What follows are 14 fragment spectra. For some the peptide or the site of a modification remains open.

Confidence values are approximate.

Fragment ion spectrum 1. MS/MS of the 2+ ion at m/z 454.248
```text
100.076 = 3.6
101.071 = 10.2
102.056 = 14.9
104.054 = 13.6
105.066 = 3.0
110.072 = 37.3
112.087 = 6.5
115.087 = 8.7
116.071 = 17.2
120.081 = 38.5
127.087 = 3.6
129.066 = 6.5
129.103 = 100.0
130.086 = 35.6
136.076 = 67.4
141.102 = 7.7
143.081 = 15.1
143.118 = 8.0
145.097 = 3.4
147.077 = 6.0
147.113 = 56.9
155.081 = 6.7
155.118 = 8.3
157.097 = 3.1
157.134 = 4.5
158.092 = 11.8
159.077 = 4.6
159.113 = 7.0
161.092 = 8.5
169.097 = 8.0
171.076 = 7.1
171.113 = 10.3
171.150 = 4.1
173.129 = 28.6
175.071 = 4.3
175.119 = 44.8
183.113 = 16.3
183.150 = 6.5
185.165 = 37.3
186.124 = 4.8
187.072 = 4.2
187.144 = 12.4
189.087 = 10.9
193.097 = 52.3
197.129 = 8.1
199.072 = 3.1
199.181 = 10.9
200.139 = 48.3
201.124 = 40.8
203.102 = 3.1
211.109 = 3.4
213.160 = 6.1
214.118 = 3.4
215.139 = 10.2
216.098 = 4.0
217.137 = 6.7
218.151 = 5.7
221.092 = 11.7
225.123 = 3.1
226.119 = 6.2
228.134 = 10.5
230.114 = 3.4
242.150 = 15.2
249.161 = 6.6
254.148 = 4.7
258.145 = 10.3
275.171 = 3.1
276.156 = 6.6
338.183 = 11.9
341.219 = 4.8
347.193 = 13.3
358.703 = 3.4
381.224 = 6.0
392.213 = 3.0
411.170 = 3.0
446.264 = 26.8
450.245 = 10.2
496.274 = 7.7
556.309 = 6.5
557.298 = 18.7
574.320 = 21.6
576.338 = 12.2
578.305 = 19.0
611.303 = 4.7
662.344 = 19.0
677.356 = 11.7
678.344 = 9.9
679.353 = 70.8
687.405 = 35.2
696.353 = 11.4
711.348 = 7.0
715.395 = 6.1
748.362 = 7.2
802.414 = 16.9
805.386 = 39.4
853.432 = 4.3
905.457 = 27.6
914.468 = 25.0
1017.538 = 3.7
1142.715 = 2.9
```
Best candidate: GYIQVAEK
Confidence: highly likely, 95%
Modifications: none | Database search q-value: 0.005 | Protein match: C2H2-type domain-containing protein (Tb10.70.5020, Q38BY1) | Residues: 196-203
Ions assigned: 101.07 imm(Q), 102.06 imm(E), 129.10 y1-H2O, 130.09 y1-NH3, 136.08 imm(Y), 147.11 y1, 193.10 a2, 221.09 b2, 258.15 y2-H2O, 276.16 y2, 341.22 int IQV, 347.19 y3, 446.26 y4, 556.31 y5-H2O, 557.30 y5-NH3, 574.32 y5, 687.41 y6

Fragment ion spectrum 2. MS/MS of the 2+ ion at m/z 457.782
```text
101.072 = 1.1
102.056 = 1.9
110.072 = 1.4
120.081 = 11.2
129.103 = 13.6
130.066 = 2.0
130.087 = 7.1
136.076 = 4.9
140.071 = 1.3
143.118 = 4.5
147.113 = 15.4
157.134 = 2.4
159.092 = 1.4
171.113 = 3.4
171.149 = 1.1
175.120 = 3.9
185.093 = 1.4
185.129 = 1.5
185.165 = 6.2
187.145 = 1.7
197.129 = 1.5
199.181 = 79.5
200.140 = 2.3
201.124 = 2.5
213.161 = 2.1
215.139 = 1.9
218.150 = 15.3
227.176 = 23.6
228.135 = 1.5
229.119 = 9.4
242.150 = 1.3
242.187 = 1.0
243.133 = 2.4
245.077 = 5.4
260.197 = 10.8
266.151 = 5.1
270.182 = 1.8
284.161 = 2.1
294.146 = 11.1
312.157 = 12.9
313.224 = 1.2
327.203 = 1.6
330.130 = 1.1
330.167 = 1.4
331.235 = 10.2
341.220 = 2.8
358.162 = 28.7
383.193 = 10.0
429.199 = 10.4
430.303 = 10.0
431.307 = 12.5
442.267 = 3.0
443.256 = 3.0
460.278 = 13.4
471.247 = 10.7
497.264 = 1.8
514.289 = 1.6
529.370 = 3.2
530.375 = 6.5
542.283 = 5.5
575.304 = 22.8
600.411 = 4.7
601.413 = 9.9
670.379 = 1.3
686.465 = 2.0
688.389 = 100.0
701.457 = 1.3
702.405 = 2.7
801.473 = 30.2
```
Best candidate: LLLDELAK
Confidence: almost certain, 99%
Modifications: none | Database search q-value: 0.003 | Protein match: Syntaxin binding protein 1, putative (Tb09.160.0780, Q38FW1) | Residues: 213-220
Ions assigned: 102.06 imm(E), 129.10 y1-H2O, 130.09 y1-NH3, 147.11 y1, 157.13 int LA-CO, 185.13 int LA, 199.18 a2, 200.14 y2-H2O, 201.12 y2-NH3, 215.14 int EL-CO, 218.15 y2, 227.18 b2, 229.12 int LD, 243.13 int EL, 245.08 int DE, 313.22 y3-H2O, 331.24 y3, 358.16 int LDE, 429.20 int DELA, 442.27 y4-H2O, 460.28 y4, 471.25 int LLDE, 575.30 y5, 670.38 y6-H2O, 688.39 y6, 801.47 y7

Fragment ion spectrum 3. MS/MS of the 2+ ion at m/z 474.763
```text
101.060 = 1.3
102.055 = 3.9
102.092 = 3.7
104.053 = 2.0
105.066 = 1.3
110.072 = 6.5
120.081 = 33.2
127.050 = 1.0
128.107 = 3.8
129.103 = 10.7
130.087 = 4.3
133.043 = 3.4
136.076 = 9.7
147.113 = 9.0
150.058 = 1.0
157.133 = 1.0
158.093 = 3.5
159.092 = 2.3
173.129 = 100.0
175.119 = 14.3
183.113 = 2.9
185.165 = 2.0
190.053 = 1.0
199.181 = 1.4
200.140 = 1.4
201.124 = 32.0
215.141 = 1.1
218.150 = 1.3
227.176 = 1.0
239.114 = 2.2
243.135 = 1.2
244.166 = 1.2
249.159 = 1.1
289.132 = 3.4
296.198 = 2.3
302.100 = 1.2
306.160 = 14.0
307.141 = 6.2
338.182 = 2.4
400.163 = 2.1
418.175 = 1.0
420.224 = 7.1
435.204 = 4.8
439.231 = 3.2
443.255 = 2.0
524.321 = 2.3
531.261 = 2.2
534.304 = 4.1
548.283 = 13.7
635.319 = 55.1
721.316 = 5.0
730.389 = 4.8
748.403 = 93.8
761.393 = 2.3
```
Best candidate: SILSLEMR
Confidence: almost certain, 98%
Modifications: none | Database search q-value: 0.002 | Protein match: Uncharacterized protein (Tb08.26N11.500, Q581X9) | Residues: 276-283
Ions assigned: 102.06 imm(E), 104.05 imm(M), 158.09 y1-NH3, 173.13 a2, 175.12 y1, 183.11 b2-H2O, 199.18 int IL-CO, 201.12 b2, 215.14 int LE-CO, 227.18 int IL, 243.14 int LE, 289.13 y2-NH3, 296.20 b3-H2O, 306.16 y2, 418.18 y3-NH3, 435.20 y3, 531.26 y4-NH3, 548.28 y4, 635.32 y5, 730.39 y6-H2O, 748.40 y6

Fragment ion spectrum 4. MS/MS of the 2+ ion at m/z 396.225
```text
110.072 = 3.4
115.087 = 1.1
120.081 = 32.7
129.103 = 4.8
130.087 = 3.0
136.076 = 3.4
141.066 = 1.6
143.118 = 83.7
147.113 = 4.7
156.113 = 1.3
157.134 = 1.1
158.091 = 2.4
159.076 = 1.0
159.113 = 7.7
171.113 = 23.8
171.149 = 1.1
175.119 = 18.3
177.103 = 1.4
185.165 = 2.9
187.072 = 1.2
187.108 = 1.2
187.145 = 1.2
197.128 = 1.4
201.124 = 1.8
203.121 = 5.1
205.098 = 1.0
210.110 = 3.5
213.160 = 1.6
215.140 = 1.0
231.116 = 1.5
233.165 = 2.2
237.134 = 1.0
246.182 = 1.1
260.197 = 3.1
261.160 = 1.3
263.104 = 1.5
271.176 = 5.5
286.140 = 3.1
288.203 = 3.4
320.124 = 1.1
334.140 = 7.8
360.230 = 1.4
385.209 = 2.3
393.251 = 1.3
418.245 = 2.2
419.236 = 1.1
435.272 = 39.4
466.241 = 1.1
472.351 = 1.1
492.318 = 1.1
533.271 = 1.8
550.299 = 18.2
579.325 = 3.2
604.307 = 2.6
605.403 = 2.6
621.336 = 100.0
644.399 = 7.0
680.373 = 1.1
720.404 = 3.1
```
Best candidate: AVADFLR
Confidence: highly likely, 90%
Other possibilities: VAADFLR (less likely, 5%)
More than one sequence is compatible with the scan.
Modifications: none | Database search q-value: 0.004 | Protein match: Smr domain-containing protein (Tb04.3M17.620, Q584J3) | Residues: 221-227
Ions assigned for the leading candidate: 120.08 imm(F), 143.12 a2, 158.09 y1-NH3, 159.08 int AD-CO, 171.11 b2, 175.12 y1, 187.07 int AD, 233.17 int FL-CO, 261.16 int FL, 263.10 int DF, 271.18 y2-NH3, 286.14 int VAD, 288.20 y2, 334.14 int ADF, 418.25 y3-NH3, 435.27 y3, 533.27 y4-NH3, 550.30 y4, 604.31 y5-NH3, 621.34 y5, 720.40 y6

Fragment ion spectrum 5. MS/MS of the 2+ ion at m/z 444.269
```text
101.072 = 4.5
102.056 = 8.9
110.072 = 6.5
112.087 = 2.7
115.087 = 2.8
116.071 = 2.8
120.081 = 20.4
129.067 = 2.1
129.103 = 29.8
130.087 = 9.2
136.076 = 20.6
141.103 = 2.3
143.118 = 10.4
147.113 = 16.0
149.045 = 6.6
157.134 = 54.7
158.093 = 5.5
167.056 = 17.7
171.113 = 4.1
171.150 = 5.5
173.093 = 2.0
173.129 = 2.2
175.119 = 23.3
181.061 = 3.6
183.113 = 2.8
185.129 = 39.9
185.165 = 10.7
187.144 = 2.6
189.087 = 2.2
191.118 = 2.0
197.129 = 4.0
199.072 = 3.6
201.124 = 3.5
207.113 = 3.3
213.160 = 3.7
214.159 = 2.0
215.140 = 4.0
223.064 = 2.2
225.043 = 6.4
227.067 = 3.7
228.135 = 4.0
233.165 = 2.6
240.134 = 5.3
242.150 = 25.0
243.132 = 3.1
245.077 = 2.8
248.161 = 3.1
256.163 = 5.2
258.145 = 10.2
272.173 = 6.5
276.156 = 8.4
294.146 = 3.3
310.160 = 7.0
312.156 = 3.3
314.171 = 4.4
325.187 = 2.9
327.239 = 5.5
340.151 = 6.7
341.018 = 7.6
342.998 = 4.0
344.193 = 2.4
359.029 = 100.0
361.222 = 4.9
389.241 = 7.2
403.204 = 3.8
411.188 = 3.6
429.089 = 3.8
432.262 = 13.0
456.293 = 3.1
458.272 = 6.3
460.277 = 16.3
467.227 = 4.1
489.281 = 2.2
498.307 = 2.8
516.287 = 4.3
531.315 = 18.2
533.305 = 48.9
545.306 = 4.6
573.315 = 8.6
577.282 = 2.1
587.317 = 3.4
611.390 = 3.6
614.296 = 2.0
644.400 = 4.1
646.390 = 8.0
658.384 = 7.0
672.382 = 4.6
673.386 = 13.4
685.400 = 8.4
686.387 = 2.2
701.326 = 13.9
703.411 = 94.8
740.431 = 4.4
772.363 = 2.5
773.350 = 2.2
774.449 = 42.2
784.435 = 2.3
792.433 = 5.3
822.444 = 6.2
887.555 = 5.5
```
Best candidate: LAGLTASVR
Confidence: almost certain, 99%
Modifications: none | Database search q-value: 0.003 | Protein match: SET domain-containing protein (Tb09.211.1620, Q38DZ4) | Residues: 1155-1163
Ions assigned: 112.09 imm(R-NH3), 157.13 a2, 158.09 y1-NH3, 175.12 y1, 185.13 b2, 214.16 a3, 240.13 int ASV-H2O, 242.15 b3, 258.15 int ASV, 344.19 y3-NH3, 361.22 y3, 432.26 y4, 533.31 y5, 646.39 y6, 685.40 y7-H2O, 686.39 y7-NH3, 703.41 y7, 774.45 y8

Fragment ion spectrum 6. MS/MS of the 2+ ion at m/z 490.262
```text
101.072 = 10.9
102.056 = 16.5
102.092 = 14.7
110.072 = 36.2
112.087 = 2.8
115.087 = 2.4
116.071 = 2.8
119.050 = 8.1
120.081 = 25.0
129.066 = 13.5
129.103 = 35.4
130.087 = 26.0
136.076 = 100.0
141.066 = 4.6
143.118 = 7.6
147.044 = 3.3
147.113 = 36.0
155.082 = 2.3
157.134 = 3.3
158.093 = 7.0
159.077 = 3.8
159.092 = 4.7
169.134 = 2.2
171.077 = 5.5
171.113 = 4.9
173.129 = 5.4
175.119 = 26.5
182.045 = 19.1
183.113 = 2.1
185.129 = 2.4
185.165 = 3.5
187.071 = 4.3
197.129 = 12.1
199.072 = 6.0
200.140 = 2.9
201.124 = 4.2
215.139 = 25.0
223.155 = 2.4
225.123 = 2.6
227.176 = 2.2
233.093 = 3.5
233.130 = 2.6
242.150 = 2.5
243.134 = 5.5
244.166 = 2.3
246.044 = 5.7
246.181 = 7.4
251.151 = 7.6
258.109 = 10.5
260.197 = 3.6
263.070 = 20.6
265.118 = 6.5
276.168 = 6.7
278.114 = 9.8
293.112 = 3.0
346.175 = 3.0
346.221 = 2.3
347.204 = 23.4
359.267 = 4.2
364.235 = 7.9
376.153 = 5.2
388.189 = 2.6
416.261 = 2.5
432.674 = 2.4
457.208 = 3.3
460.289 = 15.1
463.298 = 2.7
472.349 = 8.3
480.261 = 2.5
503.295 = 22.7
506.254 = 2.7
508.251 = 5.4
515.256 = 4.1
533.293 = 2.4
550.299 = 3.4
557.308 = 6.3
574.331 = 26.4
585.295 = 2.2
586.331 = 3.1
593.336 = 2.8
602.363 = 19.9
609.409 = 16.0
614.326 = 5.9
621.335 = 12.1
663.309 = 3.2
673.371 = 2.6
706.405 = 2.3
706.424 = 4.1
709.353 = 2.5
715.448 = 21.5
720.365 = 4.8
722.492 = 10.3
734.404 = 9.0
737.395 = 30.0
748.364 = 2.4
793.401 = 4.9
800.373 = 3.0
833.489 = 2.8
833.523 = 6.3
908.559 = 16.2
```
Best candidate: ELYNIATR
Confidence: highly likely, 90%
Modifications: none | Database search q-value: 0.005 | Protein match: VHS domain-containing protein (Tb11.01.2540, Q383K2) | Residues: 106-113
Ions assigned: 102.06 a1, 112.09 imm(R-NH3), 136.08 imm(Y), 158.09 y1-NH3, 175.12 y1, 215.14 a2, 225.12 b2-H2O, 243.13 b2, 276.17 y2, 347.20 y3, 388.19 b3-H2O, 460.29 y4, 557.31 y5-NH3, 574.33 y5, 720.37 y6-NH3, 737.40 y6

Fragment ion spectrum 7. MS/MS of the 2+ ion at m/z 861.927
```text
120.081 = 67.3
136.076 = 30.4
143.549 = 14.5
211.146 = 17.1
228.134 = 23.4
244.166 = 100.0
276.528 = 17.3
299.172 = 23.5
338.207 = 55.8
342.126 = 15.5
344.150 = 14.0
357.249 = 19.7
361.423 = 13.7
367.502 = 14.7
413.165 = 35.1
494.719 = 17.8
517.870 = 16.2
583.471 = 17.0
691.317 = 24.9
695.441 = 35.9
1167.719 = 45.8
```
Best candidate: not identified

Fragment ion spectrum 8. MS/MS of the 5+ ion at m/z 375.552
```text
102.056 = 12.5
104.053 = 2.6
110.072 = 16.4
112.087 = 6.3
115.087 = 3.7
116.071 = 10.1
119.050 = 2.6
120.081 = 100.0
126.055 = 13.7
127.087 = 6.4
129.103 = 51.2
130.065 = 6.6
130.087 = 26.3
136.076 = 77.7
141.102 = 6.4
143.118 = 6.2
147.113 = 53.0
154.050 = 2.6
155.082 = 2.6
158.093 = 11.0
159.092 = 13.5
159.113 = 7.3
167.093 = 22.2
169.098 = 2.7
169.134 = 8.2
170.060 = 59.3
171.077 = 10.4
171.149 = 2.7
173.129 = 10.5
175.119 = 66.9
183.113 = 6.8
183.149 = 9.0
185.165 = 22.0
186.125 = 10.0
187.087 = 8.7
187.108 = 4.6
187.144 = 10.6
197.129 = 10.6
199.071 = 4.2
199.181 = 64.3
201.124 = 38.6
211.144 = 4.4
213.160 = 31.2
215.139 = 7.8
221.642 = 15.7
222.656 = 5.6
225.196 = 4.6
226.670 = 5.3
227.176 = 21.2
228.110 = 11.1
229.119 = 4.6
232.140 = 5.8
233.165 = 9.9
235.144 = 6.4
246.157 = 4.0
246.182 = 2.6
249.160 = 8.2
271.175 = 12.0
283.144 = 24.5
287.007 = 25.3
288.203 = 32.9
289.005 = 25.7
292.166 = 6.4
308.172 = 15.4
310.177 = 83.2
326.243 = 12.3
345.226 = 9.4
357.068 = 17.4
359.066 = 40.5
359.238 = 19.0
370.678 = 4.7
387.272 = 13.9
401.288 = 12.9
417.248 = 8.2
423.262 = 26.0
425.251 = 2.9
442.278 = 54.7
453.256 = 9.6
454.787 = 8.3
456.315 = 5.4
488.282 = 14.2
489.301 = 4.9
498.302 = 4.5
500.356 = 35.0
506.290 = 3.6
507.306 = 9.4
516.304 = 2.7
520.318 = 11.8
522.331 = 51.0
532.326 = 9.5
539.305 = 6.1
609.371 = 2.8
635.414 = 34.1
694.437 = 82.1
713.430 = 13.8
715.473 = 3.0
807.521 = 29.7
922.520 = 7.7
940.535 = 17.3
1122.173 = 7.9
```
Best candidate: no confident match

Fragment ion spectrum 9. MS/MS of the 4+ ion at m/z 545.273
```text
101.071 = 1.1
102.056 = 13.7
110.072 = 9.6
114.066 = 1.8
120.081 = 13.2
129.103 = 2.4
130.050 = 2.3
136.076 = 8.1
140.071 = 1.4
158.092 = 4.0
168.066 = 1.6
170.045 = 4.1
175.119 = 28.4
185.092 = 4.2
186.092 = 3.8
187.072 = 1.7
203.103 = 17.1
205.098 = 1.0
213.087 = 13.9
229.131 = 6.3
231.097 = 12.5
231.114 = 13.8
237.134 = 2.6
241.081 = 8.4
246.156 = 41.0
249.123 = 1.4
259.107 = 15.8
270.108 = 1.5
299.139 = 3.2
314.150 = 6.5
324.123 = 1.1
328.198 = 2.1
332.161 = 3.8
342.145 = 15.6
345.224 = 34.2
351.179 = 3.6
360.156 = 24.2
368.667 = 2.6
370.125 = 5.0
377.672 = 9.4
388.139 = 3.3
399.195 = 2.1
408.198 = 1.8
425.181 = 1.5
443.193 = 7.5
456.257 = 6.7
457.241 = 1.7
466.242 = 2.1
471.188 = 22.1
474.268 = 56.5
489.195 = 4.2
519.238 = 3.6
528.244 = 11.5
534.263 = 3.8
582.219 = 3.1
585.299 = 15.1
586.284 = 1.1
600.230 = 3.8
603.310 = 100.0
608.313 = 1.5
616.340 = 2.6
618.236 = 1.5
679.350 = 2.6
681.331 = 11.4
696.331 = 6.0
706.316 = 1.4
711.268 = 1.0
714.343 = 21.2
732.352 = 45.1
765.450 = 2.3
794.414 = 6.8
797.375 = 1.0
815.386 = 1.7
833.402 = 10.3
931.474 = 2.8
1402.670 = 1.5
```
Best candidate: NVHVTGAPGDEGIHLFGTSNR
Confidence: highly likely, 90%
Modifications: none | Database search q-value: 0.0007
Ions assigned: 102.06 imm(E), 110.07 imm(H), 120.08 imm(F), 158.09 y1-NH3, 175.12 y1, 332.16 y6-H2O^2, 351.18 b3, 457.24 y8-H2O^2, 466.24 y8^2, 534.26 y5, 608.31 b6, 679.35 b7, 681.33 y6, 794.41 y7, 931.47 y8, 1402.67 y13

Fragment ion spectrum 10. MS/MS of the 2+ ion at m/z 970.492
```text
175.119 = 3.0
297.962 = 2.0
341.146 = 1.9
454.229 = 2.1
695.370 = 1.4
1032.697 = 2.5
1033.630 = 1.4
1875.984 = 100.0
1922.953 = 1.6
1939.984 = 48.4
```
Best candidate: [-17.0265]-QQTLQLYM[+15.9949]NQPAPPRR
Confidence: highly likely, 90%
Modifications: cyclisation to pyroglutamate on the N-terminus and oxidation on M8 | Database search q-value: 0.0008
Ions assigned: 175.12 y1, 341.15 b3, 454.23 b4, 695.37 b6, 1939.98 precursor

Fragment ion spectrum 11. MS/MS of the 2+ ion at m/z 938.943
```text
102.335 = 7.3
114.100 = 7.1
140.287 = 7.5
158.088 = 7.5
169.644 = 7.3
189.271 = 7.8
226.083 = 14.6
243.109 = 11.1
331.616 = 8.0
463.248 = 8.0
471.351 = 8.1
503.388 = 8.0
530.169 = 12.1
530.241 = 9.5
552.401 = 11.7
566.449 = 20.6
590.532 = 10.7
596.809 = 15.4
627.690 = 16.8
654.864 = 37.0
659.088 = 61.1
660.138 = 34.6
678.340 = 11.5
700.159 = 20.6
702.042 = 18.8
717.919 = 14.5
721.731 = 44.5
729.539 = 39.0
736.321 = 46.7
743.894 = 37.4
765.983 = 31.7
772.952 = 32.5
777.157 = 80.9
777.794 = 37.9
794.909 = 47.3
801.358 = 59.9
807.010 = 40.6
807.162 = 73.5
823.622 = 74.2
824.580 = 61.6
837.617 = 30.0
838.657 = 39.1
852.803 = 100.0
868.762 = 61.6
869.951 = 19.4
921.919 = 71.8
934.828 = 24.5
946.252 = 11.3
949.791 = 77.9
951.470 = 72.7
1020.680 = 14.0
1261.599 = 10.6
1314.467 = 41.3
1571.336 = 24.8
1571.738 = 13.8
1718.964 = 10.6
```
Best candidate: NQGTGGTGGAANAAASQSGATK
Confidence: about even, 60%
Ions assigned: 226.08 b2-NH3, 243.11 b2, 463.25 y5, 678.34 y7, 801.36 b10, 1261.60 y15

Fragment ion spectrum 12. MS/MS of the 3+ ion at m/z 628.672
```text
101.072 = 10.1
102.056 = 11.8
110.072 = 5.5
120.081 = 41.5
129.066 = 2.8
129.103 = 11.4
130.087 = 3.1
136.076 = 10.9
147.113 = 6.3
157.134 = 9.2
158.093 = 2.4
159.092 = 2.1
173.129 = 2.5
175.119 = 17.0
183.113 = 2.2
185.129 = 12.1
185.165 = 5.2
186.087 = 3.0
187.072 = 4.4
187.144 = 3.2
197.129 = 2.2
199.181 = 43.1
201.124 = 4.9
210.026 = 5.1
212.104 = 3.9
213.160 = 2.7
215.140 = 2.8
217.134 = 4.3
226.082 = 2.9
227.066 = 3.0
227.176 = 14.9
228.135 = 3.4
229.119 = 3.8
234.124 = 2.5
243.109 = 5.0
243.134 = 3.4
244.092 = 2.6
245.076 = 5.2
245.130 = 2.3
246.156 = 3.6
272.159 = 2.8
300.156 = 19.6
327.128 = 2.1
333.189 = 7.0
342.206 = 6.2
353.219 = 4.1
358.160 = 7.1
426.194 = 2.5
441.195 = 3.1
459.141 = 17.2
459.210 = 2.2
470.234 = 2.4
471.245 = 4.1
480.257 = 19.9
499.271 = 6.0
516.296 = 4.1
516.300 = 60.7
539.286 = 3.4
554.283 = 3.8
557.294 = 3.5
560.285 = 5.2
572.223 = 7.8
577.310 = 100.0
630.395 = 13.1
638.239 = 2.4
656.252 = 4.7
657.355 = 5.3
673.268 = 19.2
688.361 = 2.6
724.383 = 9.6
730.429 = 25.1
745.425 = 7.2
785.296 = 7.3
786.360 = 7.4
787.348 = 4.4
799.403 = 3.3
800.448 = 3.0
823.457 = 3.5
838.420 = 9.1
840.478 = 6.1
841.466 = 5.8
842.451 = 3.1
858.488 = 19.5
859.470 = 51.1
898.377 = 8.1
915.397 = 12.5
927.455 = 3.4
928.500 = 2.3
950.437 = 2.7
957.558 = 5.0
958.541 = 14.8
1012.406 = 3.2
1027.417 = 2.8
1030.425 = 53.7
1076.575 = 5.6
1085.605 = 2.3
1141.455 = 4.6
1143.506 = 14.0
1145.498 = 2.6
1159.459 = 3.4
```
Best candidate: LAADSVGGQQVQTIPMIR
Confidence: highly likely, 90%
Modifications: none | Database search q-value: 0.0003 | Protein match: ATP synthase subunit alpha, mitochondrial (Tb427.07.7420, Q9GS23) | Residues: 437-454
Ions assigned: 101.07 imm(Q), 157.13 a2, 158.09 y1-NH3, 175.12 y1, 185.13 b2, 499.27 y4-NH3, 516.30 y4, 539.29 b6-H2O, 557.29 b6, 730.43 y6, 799.40 b9, 840.48 y7-H2O, 841.47 y7-NH3, 858.49 y7, 927.46 b10, 957.56 y8

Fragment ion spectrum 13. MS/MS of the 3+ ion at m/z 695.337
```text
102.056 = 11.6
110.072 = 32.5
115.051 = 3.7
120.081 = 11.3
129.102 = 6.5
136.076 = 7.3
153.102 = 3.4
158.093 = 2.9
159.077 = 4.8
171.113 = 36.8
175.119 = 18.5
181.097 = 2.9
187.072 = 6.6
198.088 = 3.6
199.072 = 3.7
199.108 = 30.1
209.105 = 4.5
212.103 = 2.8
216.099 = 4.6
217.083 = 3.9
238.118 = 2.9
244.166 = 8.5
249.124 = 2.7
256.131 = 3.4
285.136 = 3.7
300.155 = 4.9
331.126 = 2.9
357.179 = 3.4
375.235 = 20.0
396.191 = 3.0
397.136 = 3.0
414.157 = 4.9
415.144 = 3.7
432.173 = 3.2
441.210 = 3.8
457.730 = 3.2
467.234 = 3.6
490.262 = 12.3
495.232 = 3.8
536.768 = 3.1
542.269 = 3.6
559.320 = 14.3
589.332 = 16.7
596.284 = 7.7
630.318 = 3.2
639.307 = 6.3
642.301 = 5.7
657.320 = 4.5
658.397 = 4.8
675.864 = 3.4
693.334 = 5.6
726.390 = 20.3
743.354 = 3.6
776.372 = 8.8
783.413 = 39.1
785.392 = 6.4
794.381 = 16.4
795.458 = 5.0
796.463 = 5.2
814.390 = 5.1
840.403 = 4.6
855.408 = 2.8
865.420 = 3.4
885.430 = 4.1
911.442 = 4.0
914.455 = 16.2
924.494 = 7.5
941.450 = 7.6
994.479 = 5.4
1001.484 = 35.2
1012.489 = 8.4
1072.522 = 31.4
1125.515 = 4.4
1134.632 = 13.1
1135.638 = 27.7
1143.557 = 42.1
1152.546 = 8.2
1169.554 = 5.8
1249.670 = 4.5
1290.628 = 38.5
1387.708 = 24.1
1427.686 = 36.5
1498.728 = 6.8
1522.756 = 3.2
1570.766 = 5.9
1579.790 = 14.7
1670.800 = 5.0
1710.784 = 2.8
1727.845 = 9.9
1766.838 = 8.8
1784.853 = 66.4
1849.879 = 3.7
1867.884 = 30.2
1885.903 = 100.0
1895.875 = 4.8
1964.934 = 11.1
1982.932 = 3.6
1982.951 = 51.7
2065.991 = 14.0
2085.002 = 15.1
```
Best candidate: TPTGGTAAHFAASMGHVDTVR
Confidence: almost certain, 99%
Modifications: none | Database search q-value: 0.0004 | Protein match: Ankyrin repeat protein (Tb11.02.2520, Q385S7) | Residues: 107-127
Ions assigned: 110.07 imm(H), 115.05 int GG, 120.08 imm(F), 158.09 y1-NH3, 159.08 int TG, 171.11 a2, 175.12 y1, 181.10 b2-H2O, 198.09 int TGG-H2O, 199.07 int DT-H2O, 199.11 b2, 209.11 int AH, 216.10 int TGG, 217.08 int DT, 238.12 int PTG-H2O, 256.13 int PTG, 285.14 int HF, 300.16 b3, 357.18 b4, 375.24 y3, 396.19 b5-H2O, 457.73 y8^2, 490.26 y4, 536.77 y10^2, 542.27 b12^2, 589.33 y5, 639.31 b8-H2O, 642.30 b14-H2O^2, 657.32 b8, 726.39 y6, 776.37 b9-H2O, 783.41 y7, 785.39 y15^2, 794.38 b9, 855.41 y17-H2O^2, 914.46 y8, 941.45 b10, 994.48 b11-H2O, 1001.48 y9, 1012.49 b11, 1072.52 y10, 1143.56 y11, 1152.55 b13-H2O, 1290.63 y12, 1427.69 y13, 1498.73 y14, 1670.80 y16, 1727.85 y17, 1766.84 y18-H2O, 1784.85 y18, 1867.88 y19-H2O, 1885.90 y19, 1964.93 y20-H2O, 1982.95 y20

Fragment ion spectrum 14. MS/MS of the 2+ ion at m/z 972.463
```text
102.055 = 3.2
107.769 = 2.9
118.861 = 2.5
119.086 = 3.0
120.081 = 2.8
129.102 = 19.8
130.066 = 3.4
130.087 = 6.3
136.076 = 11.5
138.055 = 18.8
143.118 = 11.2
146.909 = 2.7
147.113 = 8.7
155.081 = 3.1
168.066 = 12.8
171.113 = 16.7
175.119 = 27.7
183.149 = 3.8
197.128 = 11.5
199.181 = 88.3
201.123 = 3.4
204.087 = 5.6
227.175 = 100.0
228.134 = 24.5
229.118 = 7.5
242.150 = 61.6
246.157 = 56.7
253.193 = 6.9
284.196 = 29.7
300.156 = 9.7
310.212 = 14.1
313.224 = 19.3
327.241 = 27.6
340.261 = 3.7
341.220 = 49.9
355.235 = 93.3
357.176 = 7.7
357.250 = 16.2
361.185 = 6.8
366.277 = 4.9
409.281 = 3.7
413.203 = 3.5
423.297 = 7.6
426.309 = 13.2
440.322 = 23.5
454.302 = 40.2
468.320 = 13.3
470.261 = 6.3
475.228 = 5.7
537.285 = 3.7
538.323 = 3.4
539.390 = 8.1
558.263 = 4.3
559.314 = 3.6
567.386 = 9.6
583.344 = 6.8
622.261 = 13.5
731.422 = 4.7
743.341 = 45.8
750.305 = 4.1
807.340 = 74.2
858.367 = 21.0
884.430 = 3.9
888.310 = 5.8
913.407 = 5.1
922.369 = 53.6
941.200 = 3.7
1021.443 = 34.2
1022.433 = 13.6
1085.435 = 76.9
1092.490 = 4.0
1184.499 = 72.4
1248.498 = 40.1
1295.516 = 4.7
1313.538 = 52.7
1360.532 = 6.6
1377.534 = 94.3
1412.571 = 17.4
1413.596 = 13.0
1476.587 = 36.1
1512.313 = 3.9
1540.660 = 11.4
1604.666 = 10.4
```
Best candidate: ILLGAVEYYDGQM[+15.9949]NDAR
Confidence: almost certain, 99%
Modifications: oxidation on M13 | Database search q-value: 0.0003 | Protein match: Glycerol-3-phosphate dehydrogenase (Tb11.02.5280, Q384S7) | Residues: 215-231
Ions assigned: 102.06 imm(E), 136.08 imm(Y), 143.12 int LG-CO, 171.11 int LG, 175.12 y1, 199.18 a2, 201.12 int VE-CO, 227.18 b2, 228.13 int GAV, 229.12 int VE, 242.15 int LGA, 246.16 y2, 284.20 int LLG, 300.16 int AVE, 340.26 b3, 341.22 int LGAV, 355.24 int LLGA, 357.18 int GAVE, 361.19 y3, 440.32 a5, 468.32 b5, 475.23 y4, 539.39 a6, 558.26 y5-CH4SO, 567.39 b6, 622.26 y5, 743.34 y7-CH4SO, 807.34 y7, 858.37 y8-CH4SO, 922.37 y8, 1085.44 y9, 1184.50 y10-CH4SO, 1248.50 y10, 1313.54 y11-CH4SO, 1360.53 y11-NH3, 1377.53 y11, 1540.66 y14-CH4SO, 1604.67 y14

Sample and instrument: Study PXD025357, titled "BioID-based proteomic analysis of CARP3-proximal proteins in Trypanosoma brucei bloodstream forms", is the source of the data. The sample material stems from Trypanosoma brucei. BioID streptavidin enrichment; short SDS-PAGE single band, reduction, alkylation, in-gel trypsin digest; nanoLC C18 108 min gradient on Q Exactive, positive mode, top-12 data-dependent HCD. Digested with trypsin. Mass spectrometer used: Q Exactive. The peak lists were processed by MaxQuant, which moves fragments of known charge to their 1+ m/z.